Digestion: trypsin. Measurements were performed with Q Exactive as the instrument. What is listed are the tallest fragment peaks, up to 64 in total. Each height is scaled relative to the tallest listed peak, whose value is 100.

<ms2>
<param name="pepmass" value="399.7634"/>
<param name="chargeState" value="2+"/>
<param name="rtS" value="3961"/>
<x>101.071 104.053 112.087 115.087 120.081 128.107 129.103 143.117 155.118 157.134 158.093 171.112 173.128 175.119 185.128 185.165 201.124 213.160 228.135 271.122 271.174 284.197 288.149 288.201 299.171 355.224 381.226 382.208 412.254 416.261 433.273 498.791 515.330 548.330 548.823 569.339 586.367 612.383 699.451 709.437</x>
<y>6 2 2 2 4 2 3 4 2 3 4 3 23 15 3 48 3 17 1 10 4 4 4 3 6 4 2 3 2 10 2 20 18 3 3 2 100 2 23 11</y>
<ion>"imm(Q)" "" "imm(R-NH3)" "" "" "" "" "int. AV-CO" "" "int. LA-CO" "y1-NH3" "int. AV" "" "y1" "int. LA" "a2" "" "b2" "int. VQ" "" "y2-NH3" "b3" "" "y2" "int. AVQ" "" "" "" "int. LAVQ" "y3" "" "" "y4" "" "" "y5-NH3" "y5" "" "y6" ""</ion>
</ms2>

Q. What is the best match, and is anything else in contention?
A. {"VLAVQLR": "very strong, 99%"}

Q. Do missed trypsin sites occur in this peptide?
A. Zero missed sites.

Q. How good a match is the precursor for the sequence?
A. The error is -0.1 ppm, given a calculated m/z of 399.7634.

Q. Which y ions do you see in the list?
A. y1, y2, y3, y4, y5 and y6.